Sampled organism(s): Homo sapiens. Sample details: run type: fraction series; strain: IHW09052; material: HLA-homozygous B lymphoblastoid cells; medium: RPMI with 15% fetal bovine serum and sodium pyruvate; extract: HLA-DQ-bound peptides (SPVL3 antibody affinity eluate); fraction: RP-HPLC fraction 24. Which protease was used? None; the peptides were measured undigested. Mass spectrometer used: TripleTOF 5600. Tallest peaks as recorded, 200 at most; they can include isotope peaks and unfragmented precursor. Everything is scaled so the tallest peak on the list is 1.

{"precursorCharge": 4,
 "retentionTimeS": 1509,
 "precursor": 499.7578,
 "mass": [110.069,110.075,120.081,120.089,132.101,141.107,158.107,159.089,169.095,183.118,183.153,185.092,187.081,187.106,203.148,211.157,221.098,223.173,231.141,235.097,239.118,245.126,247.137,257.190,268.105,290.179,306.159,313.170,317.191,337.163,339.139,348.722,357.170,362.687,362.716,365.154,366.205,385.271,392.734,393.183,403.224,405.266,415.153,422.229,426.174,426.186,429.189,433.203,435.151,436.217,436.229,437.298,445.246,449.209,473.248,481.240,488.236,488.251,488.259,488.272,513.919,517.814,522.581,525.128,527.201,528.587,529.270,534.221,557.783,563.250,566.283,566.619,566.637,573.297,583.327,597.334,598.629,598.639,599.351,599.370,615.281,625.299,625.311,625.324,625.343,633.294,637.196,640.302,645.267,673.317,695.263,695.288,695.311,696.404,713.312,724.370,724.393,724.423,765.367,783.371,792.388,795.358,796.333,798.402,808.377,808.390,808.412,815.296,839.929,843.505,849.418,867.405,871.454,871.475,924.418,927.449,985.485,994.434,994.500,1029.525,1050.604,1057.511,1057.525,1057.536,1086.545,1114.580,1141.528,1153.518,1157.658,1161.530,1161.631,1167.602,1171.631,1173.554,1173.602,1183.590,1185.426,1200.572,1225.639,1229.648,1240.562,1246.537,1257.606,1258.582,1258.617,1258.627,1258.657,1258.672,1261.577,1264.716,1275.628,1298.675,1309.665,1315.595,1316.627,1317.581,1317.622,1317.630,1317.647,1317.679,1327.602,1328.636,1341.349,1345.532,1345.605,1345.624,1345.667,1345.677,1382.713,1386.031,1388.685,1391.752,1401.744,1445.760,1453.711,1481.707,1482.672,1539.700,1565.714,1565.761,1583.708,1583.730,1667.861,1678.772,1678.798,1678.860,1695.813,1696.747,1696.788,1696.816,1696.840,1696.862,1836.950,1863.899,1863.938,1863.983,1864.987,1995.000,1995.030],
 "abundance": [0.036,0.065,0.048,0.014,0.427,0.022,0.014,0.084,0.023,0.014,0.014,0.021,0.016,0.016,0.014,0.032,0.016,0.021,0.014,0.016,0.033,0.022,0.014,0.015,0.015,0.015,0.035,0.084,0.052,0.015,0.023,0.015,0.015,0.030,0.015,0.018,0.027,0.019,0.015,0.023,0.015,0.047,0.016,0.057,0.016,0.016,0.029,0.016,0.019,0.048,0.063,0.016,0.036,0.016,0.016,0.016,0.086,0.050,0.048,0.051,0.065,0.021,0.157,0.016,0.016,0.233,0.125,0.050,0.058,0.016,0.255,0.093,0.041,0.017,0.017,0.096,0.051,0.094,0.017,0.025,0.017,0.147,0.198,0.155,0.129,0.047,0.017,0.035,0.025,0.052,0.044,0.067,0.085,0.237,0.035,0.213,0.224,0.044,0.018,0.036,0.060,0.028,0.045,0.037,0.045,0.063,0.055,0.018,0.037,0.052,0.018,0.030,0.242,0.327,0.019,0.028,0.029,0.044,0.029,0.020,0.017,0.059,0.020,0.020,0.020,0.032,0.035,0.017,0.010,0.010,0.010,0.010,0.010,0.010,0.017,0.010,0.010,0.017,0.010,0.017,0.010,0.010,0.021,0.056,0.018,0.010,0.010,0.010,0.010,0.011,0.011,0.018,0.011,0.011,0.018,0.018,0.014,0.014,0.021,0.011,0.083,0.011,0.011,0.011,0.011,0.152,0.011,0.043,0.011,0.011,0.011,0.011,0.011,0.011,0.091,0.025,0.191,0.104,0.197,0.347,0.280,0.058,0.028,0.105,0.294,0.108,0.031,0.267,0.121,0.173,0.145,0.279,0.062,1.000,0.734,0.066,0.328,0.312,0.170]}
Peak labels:
* 132.101 = y1 +L
* 185.092 = b2 +SP
* 488.259 = b4 +FR
* 625.324 = b5 +H
* 313.170 = b5^2
* 724.393 = b6 +V
* 871.454 = b7 +F
* 436.229 = b7^2
* 1057.536 = b8 +W
* 529.270 = b8^2
* 1114.580 = b9 +G
* 557.783 = b9^2
* 1258.627 = b11 +SG
* 1345.624 = b12 +S
* 673.317 = b12^2
* 1482.672 = b13 +H
* 1583.730 = b14 +T
* 792.388 = b14^2
* 528.587 = b14^3
* 1696.840 = b15 +L
* 566.283 = b15^3
* 598.629 = b16^3 +P
* 317.191 = y6-H2O^2
* 1183.590 = b10-H2O
* 1328.636 = b12-NH3
* 1565.761 = b14-H2O
* 783.371 = b14-H2O^2
* 1678.798 = b15-H2O
* 839.929 = b15-H2O^2
* 1317.647 = a12
* 110.069 = imm(H)
* 120.081 = imm(F)
* 159.089 = imm(W)
* 566.619 = b15^3 M+1
Proposed peptides:
1) SPFRHVFWGSGSHTLPAL | 99%
Theoretical neutral mass: 1995.0115 Da | Error: -4.7 ppm | Matched intensity: 29% | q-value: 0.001